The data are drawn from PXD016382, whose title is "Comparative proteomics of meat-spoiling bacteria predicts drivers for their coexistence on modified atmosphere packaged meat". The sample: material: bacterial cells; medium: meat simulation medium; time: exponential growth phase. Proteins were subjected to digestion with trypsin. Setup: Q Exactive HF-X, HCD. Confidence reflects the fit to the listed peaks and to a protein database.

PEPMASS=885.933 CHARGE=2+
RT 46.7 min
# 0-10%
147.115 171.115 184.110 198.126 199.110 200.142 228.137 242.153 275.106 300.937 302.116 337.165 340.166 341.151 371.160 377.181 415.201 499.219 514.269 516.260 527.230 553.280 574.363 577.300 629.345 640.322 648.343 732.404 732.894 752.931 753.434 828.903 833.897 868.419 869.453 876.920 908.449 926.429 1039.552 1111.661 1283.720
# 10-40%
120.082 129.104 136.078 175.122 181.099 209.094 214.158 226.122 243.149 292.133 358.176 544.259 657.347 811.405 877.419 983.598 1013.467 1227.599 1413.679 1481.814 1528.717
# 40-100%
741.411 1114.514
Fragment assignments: 175.12 (y_1 +R), 377.18 (y_3 +SD), 577.30 (y_5 +SL), 648.34 (y_6 +A), 811.41 (y_7 +Y), 926.43 (y_8 +D), 1013.47 (y_9 +S), 1114.51 (y_10 +T), 1227.60 (y_11 +I), 1413.68 (y_12 +W), 1528.72 (y_13 +D), 828.90 (y_14++ +K), 243.15 (b_2 +NK), 358.18 (b_3 +D), 544.26 (b_4 +W), 657.35 (b_5 +I), 226.12 (b_2-NH3), 340.17 (b_3-H2O), 341.15 (b_3-NH3), 527.23 (b_4-NH3), 640.32 (b_5-NH3), 516.26 (a_4), 629.35 (a_5), 876.92 (precursor-H2O++), 877.42 (precursor-NH3++), 302.12 (int(DW)), 415.20 (int(DWI)), 136.08 (Imm-Y)
Matches:
1) NKDWITSDYASLSDR	confident, 99%
Formula: C76H115N21O28
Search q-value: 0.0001
Precursor neutral mass: 1769.851 Da